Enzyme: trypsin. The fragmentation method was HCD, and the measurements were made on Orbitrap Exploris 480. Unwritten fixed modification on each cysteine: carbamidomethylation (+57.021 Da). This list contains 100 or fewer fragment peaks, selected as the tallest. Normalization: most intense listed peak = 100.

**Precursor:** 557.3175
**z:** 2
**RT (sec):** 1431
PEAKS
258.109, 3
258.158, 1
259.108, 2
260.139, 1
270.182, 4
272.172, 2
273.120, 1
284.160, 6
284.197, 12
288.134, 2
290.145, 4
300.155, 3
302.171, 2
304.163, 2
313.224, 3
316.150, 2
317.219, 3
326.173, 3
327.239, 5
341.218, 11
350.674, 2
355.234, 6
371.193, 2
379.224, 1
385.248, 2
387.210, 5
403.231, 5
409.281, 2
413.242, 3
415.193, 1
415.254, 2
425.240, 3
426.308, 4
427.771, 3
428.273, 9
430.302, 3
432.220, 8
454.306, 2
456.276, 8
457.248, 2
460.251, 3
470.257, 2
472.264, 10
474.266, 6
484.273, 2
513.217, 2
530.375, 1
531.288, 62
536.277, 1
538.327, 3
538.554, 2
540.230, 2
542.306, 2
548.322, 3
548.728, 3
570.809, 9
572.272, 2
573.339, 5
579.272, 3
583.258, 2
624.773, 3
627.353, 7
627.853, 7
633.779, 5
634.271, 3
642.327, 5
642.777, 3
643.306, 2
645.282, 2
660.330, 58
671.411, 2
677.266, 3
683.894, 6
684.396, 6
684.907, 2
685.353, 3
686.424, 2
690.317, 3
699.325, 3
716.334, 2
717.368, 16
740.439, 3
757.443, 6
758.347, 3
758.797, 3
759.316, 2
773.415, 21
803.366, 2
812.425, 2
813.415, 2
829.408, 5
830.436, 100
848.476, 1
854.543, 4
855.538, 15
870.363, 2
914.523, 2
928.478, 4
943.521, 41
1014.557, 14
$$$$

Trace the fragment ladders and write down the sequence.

The precursor is at m/z 557.3175, its charge is 2+, and its neutral mass is 1112.620 Da.

Take water plus a proton (19.018) as the start and read the y series from the C-terminus:
y2 290.145: +271.127 = a gap that may be D + R (this step gives no order)
y3 403.231: +113.086 = L/I
y4 474.266: +71.035 = A
y5 531.288: +57.022 = G
y6 660.330: +129.042 = E
y7 773.415: +113.085 = L/I
y8 830.436: +57.021 = G
y9 943.521: +113.085 = L/I
y10 1014.557: +71.036 = A
Interval from the last y ion to the full peptide (MH+): 99.07 = V

b series from the N-terminal end, starting value H+ (1.007):
b? 284.197: +283.190 = residues left unassigned
b? 341.218: +57.021 = G
b? 454.306: +113.088 = L/I

That gives VALGLEGAL[gap 271.127]; these steps do not settle the rest. Any L could be I.

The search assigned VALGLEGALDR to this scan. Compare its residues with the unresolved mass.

DR weighs 271.128, for the gap of 271.127.
Its calculated mass is 1112.619 Da, and the precursor gives 1112.620.

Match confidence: 0.99
Peaks accounted for: 830.436 = y8 | 531.288 = y5 | 660.330 = y6 | 943.521 = y9 | 773.415 = y7 | 1014.557 = y10 | 284.197 = b3 | 341.218 = b4 | 472.264 = y9++ | 474.266 = y4 | 355.234 = internal ALGL | 642.327 = y6-H2O | 387.210 = y7++ | 403.231 = y3 | 426.308 = a5 | 290.145 = y2 | 258.109 = internal EGA | 300.155 = internal GLE | 413.242 = internal LGLE | 313.224 = a4 | 812.425 = y8-H2O | 643.306 = y6-NH3 | 813.415 = y8-NH3 | 454.306 = b5 | 371.193 = internal LEGA | 273.120 = y2-NH3
Another precursor seems to contribute: LSDLLLTPSR [z=2] - 316.150 = b3 | 460.251 = y4 | 573.339 = y5 | 686.424 = y6